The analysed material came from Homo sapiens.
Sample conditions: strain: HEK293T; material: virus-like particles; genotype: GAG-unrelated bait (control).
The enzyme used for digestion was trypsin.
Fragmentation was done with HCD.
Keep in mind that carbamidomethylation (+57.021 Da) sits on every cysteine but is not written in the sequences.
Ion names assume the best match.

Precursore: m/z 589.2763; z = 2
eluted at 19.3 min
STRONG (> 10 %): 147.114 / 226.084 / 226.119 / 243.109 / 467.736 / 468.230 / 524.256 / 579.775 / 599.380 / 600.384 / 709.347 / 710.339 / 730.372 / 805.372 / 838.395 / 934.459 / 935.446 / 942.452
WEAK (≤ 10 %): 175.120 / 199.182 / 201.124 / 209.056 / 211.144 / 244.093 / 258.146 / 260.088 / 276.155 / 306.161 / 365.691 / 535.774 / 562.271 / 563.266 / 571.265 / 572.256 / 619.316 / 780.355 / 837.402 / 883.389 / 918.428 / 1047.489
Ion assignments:
175.12,y1 +R
306.16,y2 +M
709.35,y5 +FQQ
838.40,y6 +Q[+0.9840]
935.45,y7 +P
468.23,y7(2+)
243.11,b2 +NQ
918.43,y7-17
226.08,b2-17
226.12,internal QP
First choice: NQPQ[+0.9840]FQQMR [0.55]; alternatively NQPQFQQ[+0.9840]MR [0.20]; alternatively NQPQFQ[+0.9840]QMR [0.20]
Protein match: UV excision repair protein RAD23 homolog B (RAD23B, P54727)
Location: 281-289
Species: Homo sapiens
Precursor neutral mass: 1176.538 Da